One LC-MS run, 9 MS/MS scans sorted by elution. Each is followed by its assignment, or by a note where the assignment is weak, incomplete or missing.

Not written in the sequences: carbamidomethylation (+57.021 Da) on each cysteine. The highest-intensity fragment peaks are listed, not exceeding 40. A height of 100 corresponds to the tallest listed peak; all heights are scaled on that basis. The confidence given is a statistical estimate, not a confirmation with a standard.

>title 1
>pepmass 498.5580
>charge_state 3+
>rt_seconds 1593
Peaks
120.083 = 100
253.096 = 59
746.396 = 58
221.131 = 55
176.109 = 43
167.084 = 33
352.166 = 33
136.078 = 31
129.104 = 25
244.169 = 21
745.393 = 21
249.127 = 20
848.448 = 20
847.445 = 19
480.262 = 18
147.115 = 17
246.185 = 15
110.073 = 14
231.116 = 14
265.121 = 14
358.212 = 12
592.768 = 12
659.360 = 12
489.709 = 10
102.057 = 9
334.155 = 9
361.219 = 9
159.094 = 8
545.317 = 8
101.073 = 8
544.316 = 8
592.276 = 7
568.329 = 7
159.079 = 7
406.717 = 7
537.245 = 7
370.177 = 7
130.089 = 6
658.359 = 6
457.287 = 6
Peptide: YEQFGQHQN[Deamidated]GER
Probability: 30%
Other possibilities: other (confidence 70%)
Neutral mass: 1492.652 Da
What each peak is: imm. F = 120.083; imm. Y = 136.078; imm. H = 110.073; a2 = 265.121; y10-17^2 = 592.768; y10-18^2 = 592.276; y9^2 = 537.245

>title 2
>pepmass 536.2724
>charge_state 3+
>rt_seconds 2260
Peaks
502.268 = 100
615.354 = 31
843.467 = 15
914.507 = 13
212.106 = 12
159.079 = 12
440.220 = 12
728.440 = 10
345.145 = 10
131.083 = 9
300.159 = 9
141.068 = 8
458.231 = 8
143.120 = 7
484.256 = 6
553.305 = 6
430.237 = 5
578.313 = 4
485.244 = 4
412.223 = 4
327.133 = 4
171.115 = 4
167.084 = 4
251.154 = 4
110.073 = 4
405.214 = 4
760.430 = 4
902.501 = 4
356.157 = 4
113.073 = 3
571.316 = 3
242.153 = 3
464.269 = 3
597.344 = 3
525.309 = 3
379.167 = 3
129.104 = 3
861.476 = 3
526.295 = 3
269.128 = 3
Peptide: unknown
Neutral mass: 1605.795 Da

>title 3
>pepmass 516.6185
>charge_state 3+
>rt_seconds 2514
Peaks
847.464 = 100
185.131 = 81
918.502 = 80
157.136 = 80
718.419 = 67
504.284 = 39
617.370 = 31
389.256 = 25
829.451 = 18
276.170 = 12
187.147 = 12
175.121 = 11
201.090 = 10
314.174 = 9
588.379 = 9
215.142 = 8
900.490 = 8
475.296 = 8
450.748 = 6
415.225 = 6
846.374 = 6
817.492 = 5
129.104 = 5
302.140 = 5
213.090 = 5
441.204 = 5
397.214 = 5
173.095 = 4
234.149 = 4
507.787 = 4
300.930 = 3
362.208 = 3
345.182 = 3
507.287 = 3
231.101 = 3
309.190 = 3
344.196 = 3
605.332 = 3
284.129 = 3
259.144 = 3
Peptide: MKVQDEDILIQSK selected as M+1
Probability: 90%
Modified residues: none
Backbone bonds with an ion: 5 of 12
Neutral mass: 1546.834 Da (M+1 peak)
What each peak is: y5 = 588.379; y4 = 475.296; b7 = 846.374; y1-18 = 129.104; y3-17^2 = 173.095; y2 = 234.149; y3 = 362.208; y3-17 = 345.182; y3-18 = 344.196

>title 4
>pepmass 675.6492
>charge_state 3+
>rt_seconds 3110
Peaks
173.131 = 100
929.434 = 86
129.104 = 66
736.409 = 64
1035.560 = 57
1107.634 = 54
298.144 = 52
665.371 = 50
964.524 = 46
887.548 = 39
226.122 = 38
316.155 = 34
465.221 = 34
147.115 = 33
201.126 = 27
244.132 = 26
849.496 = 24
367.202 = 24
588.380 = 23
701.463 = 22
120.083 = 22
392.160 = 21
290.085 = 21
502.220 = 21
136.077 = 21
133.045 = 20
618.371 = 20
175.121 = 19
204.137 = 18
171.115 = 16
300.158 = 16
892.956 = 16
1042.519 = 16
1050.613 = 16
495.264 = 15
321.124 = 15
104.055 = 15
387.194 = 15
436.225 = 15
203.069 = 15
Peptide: SICEFDVMLPENNYHR selected as M+1
Probability: 80%
Other possibilities: other (confidence 20%)
Neutral mass: 2023.926 Da (M+1 peak)
What each peak is: a2 = 173.131; y7 = 929.434; y7^2 = 465.221; b2 = 201.126; imm. F = 120.083; int(NNY) = 392.160; imm. Y = 136.077; imm. C(cam) = 133.045; y1 = 175.121; y8 = 1042.519; imm. M = 104.055

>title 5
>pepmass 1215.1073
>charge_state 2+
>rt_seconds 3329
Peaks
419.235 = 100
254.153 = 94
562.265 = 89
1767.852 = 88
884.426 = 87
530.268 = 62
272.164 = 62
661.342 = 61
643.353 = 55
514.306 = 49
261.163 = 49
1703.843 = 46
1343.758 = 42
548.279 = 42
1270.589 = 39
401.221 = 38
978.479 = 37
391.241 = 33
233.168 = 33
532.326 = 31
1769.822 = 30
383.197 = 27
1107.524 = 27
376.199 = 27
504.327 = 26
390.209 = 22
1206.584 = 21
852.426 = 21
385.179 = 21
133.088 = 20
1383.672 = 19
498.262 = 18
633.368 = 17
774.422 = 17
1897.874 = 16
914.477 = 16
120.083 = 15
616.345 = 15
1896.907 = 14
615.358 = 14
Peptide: GTIFIEPGTEIYEGM[Oxidation]IVGENSR selected as M+1
Probability: 99%
Modified residues: oxidation on M15
Backbone bonds with an ion: 10 of 21
Neutral mass: 2428.200 Da (M+1 peak)
What each peak is: b4 = 419.235; b3-18 = 254.153; y5 = 562.265; y16^2 = 884.426; b3 = 272.164; b6-18 = 643.353; b5-18 = 514.306; int(IF) = 261.163; y16-64 = 1703.843; y11 = 1270.589; b4-18 = 401.221; y9 = 978.479; a4 = 391.241; int(IF-28) = 233.168; y10 = 1107.524; y3 = 376.199; int(FIE) = 390.209; y11-64 = 1206.584; y16-64^2 = 852.426; int(EPGT) = 385.179; y12 = 1383.672; int(PGTEI) = 498.262; y7 = 774.422; y9-64 = 914.477; imm. F = 120.083

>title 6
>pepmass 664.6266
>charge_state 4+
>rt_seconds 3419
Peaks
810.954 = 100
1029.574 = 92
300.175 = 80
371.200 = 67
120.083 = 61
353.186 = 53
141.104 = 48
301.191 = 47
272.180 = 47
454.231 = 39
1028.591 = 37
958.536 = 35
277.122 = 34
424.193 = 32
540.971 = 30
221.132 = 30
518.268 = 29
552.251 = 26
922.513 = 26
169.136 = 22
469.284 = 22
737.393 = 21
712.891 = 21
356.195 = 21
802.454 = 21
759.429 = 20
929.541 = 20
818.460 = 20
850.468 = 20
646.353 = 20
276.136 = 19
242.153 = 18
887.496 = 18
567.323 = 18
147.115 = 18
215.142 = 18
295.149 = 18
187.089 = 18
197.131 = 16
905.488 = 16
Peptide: IGNALPLENIPVGTVIHN[Deamidated]IEMKPGK
Probability: 80%
Other possibilities: other (confidence 20%)
Neutral mass: 2654.477 Da
What each peak is: y15^2 = 810.954; y3 = 301.191; y15^3 = 540.971; b9 = 922.513; b5 = 469.284; y13^2 = 712.891; b4 = 356.195; y7 = 802.454; int(PLENI) = 567.323; y1 = 147.115; b9-17 = 905.488

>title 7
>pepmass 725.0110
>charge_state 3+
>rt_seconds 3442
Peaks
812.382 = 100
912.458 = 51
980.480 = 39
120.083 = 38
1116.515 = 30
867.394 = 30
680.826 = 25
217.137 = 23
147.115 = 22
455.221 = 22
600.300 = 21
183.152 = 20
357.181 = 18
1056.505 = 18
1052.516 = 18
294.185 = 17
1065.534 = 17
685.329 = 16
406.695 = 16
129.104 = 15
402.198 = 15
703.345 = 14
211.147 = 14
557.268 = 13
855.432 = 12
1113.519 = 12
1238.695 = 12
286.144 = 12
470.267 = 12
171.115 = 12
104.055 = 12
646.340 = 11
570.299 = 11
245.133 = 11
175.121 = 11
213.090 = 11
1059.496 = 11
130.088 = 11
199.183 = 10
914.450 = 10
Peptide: MNRPTPDPFGM[Oxidation]GGLDEFFK selected as M+1
Probability: 99%
Modified residues: oxidation on M11
Backbone bonds with an ion: 12 of 18
Neutral mass: 2172.011 Da (M+1 peak)
What each peak is: b7 = 812.382; y8 = 912.458; imm. F = 120.083; y10 = 1116.515; y12^2 = 680.826; int(PF-28) = 217.137; y1 = 147.115; b8^2 = 455.221; b5 = 600.300; b9 = 1056.505; y10-64 = 1052.516; y2 = 294.185; y5 = 685.329; b7^2 = 406.695; y1-18 = 129.104; b3 = 402.198; prec-64^3 = 703.345; b10^2 = 557.268; y7 = 855.432; b10 = 1113.519; int(GLD) = 286.144; int(GL) = 171.115; imm. M = 104.055; y4 = 570.299; int(PF) = 245.133; int(PD) = 213.090; y9 = 1059.496; y1-17 = 130.088

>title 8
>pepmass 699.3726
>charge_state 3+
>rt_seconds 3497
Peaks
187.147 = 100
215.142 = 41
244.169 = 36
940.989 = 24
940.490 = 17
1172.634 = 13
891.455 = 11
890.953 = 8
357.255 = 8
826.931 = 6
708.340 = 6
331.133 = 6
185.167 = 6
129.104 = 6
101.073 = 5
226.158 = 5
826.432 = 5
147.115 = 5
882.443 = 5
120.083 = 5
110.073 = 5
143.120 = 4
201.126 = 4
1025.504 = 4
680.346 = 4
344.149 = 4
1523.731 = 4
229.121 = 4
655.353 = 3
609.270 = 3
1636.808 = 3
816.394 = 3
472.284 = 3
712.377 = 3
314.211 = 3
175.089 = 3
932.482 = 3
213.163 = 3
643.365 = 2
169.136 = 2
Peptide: TLVEDLNHPDLFEVDLPK selected as M+2
Probability: 99%
Modified residues: none
Backbone bonds with an ion: 10 of 17
Neutral mass: 2095.096 Da (M+2 peak)
What each peak is: a2 = 187.147; b2 = 215.142; y2 = 244.169; y16^2 M+1 = 940.989; y16^2 = 940.490; y10 = 1172.634; y15^2 M+1 = 891.455; y15^2 = 890.953; y3 = 357.255; y14^2 M+1 = 826.931; int(LV-28) = 185.167; y1-18 = 129.104; y2-18 = 226.158; y14^2 = 826.432; y1 = 147.115; y15-17^2 = 882.443; imm. F = 120.083; imm. H = 110.073; int(VE-28) = 201.126; int(VED) = 344.149; int(VE) = 229.121; y11^2 = 655.353; y4 = 472.284; y12^2 = 712.377; b3 = 314.211; int(LV) = 213.163

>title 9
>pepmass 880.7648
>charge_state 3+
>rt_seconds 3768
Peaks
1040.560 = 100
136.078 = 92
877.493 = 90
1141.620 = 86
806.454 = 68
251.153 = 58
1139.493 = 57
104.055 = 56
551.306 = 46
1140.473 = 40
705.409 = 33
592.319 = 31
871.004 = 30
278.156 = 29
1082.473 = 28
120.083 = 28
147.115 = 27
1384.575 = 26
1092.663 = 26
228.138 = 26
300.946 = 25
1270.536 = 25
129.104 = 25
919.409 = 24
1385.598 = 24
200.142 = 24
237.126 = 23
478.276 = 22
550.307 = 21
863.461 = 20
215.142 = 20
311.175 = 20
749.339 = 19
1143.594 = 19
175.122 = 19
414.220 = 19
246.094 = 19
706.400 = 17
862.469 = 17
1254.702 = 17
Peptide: LHYQFDDYGMNLTYATLNSIMK selected as M+2
Probability: 99%
Modified residues: none
Backbone bonds with an ion: 16 of 21
Neutral mass: 2639.273 Da (M+2 peak)
What each peak is: y9 = 1040.560; imm. Y = 136.078; y8 = 877.493; y10 = 1141.620; y7 = 806.454; b2 = 251.153; b9 = 1139.493; imm. M = 104.055; y6 = 705.409; y5 = 592.319; y2 = 278.156; b8 = 1082.473; imm. F = 120.083; y1 = 147.115; b11 = 1384.575; int(NL) = 228.138; b10 = 1270.536; y1-18 = 129.104; b7 = 919.409; int(NL-28) = 200.142; y4 = 478.276; int(LT) = 215.142; b12^2 = 749.339; b3 = 414.220; int(MN) = 246.094; y11 = 1254.702

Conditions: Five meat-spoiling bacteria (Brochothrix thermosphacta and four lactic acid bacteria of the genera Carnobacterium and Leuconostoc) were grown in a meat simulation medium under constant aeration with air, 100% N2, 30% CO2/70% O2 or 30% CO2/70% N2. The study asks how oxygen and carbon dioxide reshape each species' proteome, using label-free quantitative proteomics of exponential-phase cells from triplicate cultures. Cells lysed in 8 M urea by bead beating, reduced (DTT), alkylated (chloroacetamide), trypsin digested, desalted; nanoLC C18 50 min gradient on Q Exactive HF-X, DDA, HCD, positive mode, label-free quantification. Sample conditions: material: bacterial cells; medium: meat simulation medium; time: exponential growth phase. For digestion, trypsin was used. Run on Q Exactive HF-X, fragmented with HCD.